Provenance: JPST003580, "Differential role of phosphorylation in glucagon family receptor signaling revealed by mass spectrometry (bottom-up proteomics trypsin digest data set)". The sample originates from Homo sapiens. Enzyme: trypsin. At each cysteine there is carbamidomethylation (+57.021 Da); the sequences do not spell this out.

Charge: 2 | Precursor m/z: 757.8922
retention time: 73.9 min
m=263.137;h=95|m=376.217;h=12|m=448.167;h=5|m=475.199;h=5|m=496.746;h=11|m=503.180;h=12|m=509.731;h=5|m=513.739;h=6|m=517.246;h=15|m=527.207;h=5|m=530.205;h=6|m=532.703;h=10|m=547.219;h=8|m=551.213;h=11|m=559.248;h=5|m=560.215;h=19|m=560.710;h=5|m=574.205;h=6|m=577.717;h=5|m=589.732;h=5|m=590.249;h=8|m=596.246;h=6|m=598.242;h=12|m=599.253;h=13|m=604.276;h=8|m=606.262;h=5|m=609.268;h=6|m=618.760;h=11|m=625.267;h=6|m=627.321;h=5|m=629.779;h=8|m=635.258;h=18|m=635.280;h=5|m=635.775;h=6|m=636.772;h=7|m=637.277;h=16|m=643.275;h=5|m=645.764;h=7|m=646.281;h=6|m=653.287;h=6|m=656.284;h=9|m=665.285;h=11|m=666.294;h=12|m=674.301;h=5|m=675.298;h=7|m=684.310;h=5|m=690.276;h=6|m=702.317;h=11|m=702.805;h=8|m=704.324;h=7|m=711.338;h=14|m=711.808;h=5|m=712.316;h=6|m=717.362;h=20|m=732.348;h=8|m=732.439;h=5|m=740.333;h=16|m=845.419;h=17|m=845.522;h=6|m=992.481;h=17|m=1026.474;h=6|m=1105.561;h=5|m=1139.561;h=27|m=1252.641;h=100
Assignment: KCDISLQFFLPF
Confidence in the match: 0.99
Competing matches: n/a
PTMs: only the fixed ones | Elemental formula: C73H107N15O18S | Monoisotopic mass: 1513.7639 Da | Precursor mass error: +3.9 ppm | Matched intensity: 43% | From protein: X-ray repair cross-complementing protein 5 (XRCC5, P13010) | Position in protein: 156-167 | Precursor neutral mass: 1513.770 Da | Stretches of unproven order: K1-I4, P11-F12
What each peak is:
- y2, 263.137
- y3, 376.217
- b8^2+, 496.746
- b4, 517.246
- b5, 604.276
- b6, 717.362
- b7, 845.419
- b8, 992.481
- b9, 1139.561
- b10, 1252.641